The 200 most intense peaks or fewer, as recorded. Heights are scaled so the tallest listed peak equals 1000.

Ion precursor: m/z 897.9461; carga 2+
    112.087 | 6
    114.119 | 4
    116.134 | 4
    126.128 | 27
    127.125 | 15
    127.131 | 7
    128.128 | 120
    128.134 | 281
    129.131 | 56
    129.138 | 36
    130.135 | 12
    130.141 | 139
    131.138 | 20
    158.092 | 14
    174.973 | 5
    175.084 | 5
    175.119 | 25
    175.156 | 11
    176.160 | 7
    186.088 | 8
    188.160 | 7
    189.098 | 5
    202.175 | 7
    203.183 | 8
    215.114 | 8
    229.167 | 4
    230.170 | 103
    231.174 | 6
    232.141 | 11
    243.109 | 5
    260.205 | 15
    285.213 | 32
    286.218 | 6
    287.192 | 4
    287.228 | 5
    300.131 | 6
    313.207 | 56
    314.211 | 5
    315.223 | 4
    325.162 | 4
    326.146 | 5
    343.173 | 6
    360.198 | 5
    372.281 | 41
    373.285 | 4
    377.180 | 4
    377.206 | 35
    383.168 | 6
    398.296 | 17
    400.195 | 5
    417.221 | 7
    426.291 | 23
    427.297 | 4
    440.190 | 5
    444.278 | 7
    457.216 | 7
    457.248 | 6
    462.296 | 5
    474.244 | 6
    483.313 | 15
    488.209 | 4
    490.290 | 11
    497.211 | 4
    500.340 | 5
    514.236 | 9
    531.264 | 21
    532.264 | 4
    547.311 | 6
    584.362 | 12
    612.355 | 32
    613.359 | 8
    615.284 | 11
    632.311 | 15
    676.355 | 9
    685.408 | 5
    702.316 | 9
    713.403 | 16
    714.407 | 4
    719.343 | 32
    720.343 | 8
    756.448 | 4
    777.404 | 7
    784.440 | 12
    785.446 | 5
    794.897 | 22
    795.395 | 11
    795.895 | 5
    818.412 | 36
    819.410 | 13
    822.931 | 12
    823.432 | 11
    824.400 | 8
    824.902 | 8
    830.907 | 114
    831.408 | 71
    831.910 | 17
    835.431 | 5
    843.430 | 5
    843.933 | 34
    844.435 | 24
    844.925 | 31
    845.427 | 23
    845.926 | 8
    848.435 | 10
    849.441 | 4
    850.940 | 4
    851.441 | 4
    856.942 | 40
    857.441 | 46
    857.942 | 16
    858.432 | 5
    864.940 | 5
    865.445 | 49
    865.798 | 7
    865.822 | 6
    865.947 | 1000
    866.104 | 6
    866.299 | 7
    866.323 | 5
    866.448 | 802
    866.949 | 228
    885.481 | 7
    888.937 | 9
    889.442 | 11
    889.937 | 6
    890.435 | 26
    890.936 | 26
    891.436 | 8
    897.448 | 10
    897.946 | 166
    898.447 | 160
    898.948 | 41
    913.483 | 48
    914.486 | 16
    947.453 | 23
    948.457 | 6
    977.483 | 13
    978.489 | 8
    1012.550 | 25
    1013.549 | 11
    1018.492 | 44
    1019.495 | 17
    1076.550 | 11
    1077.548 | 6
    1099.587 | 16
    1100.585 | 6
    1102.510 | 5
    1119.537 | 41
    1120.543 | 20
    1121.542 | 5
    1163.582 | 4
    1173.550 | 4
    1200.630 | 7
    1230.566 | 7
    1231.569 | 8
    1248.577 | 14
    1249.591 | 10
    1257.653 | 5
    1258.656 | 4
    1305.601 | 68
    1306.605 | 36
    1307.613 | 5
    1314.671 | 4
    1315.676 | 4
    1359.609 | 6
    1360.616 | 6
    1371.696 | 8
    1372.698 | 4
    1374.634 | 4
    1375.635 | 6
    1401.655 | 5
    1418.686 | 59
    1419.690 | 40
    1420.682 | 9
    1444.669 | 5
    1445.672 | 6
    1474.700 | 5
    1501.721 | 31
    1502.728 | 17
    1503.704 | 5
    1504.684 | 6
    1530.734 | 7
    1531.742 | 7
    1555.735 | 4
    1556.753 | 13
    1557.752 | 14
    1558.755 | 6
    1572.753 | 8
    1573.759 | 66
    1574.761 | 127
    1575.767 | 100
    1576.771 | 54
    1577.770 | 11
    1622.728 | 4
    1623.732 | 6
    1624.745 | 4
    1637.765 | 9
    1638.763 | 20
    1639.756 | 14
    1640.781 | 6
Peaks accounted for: y1 175.12, y2 232.14, y3 360.20, y4 417.22, y5 474.24, y6 531.26, y7 632.31, y8 719.34, y9 818.41, y10 947.45, y11 1018.49, y12 1119.54, y13 1248.58, y14 1305.60, y15 1418.69, b1 377.21, b2 490.29, b3 547.31, b4 676.36, b5 777.40, b6 848.44, b7 977.48, b8 1076.55, b9 1163.58, y1-17 158.09, y2-17 215.11, y3-17 343.17, y4-17 400.20, y5-17 457.22, y6-17 514.24, y7-17 615.28, y8-17 702.32, y12-17 1102.51, y13-18 1230.57, y15-17 1401.66, b2-64 426.29, b3-64 483.31, b4-64 612.36, b5-64 713.40, b6-64 784.44, b7-64 913.48, b8-64 1012.55, b9-64 1099.59, b10-64 1200.63, b11-64 1257.65, b12-64 1314.67, b13-64 1371.70, a2 462.30, precursor-64^2+ 865.95, precursor-18^2+ 888.94, precursor^2+ 897.95, imm. R-17 112.09, cleaved tag 230.17, reporter ion 126.13, reporter ion 127.13, reporter ion 127.13, reporter ion 128.13, reporter ion 128.13, reporter ion 129.13, reporter ion 129.14, reporter ion 130.14, reporter ion 130.14, reporter ion 131.14, cleaved tag iso1 231.17, b2-64 iso1 427.30, y6 iso1 532.26, b4-64 iso1 613.36, b5-64 iso1 714.41, y8 iso1 720.34, b6-64 iso1 785.45, y9 iso1 819.41, b6 iso1 849.44, precursor-18^2+ iso1 889.44, precursor-18^2+ iso2 889.94, precursor^2+ iso1 898.45, precursor^2+ iso2 898.95, b7-64 iso1 914.49, y10 iso1 948.46, b7 iso1 978.49, b8-64 iso1 1013.55, y11 iso1 1019.50, b8 iso1 1077.55, b9-64 iso1 1100.59, y12 iso1 1120.54, y12 iso2 1121.54, y13-18 iso1 1231.57, y13 iso1 1249.59, b11-64 iso1 1258.66, y14 iso1 1306.61, y14 iso2 1307.61, b12-64 iso1 1315.68, b13-64 iso1 1372.70, y15 iso1 1419.69, y15 iso2 1420.68
Shortlist:
* (+229.16)-M(+15.99)LGETAEVSTGGGQGR, confident
Monoisotopic mass: 1793.8781 Da
Error: -0.2 ppm
Share of listed intensity explained: 56%
Bonds covered: 15 of 15
Order not fixed by the main ion series: none

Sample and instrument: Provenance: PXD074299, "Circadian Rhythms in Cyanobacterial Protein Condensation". Taxon: Synechococcus elongatus PCC 7942 = FACHB-805. The study asks how the circadian clock controls glycogen metabolism in the cyanobacterium Synechococcus elongatus PCC 7942, focusing on rhythmic condensation of glycogen synthase GlgA. Cells collected at dawn and dusk were separated into insoluble pellet and soluble supernatant fractions, and their proteomes were compared by TMT-labelled quantitative proteomics. Recorded for this sample: strain: PCC 7942; time: dawn; extract: insoluble pellet fraction. The digesting enzyme was trypsin. Instrument: Orbitrap Fusion Lumos (fragmentation by HCD).